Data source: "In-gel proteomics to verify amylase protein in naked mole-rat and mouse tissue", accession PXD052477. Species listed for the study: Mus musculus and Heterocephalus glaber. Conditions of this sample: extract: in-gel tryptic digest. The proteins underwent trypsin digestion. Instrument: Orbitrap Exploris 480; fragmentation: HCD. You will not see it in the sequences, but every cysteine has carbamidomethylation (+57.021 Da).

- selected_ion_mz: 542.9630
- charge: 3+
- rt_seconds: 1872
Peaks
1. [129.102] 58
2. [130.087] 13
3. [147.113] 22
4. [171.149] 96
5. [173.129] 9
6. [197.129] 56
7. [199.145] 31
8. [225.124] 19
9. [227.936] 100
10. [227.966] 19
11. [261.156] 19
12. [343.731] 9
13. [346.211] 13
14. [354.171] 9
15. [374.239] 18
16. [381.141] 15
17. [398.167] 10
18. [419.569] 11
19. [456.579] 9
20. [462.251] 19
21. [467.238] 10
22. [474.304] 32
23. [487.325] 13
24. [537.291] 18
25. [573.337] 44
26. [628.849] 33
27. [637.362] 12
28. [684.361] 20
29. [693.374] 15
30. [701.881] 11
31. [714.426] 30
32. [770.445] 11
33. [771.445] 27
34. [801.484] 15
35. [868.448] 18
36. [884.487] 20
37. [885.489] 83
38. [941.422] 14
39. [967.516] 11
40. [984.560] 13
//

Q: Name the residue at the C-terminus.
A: K = lysine.

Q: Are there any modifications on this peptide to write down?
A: Yes, it carries cyclisation to pyroglutamate on the N-terminus.

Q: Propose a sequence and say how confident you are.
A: (-17.03)-QLEQSEKDLVKQAK
ID confidence: confident, 99%

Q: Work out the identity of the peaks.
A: {"y1 +K": 147.113, "y3 +QA": 346.211, "y4 +K": 474.304, "y6++ +LV": 343.731, "y7 +D": 801.484, "y10++ +SEK": 573.337, "y11++ +Q": 637.362, "y12++ +E": 701.881, "b2 +(-17.03)-QL": 225.124, "b3 +E": 354.171, "b8": 941.422, "y1-H2O": 129.102, "y1-NH3": 130.087, "y11-NH3++": 628.849, "y12-NH3++": 693.374, "a2": 197.129, "precursor-NH3+++": 537.291}
Likely also present: VVNGPEILNK, 2+, precursor 541.81. Ions: b2 199.145, y2 261.156, y3 374.239, y4 487.325, y7 770.445, y8 884.487